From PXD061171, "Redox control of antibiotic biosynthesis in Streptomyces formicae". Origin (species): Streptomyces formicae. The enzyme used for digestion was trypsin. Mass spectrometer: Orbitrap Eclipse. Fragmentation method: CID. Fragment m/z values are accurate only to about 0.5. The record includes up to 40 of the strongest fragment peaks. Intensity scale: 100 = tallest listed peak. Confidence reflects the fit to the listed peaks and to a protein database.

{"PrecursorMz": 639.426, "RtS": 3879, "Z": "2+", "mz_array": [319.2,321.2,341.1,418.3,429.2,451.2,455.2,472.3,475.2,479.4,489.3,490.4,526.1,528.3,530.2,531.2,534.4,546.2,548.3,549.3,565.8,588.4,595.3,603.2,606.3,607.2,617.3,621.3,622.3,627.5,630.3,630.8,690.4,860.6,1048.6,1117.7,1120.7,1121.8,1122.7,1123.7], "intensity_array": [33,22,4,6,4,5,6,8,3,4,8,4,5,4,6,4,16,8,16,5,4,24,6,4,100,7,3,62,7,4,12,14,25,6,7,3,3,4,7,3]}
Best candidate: [TMTpro]-LAVPAAK[TMTpro], good
Mods: a TMTpro tag on the N-terminus and a TMTpro tag on K7
Elemental formula: C47[13C]14H106N10[15N]4O14
Calculated monoisotopic mass: 1276.8364 Da
Bond coverage: 4 of 6
Measured neutral mass: 1276.837 Da
Order not shown by the fragments: P4-A6
What each peak is: 451.2 y1 | 690.4 y4 | 860.6 y6 | 418.3 b1 | 489.3 b2 | 588.4 b3 | 472.3 b2-NH3 | 630.3 p-H2O 2+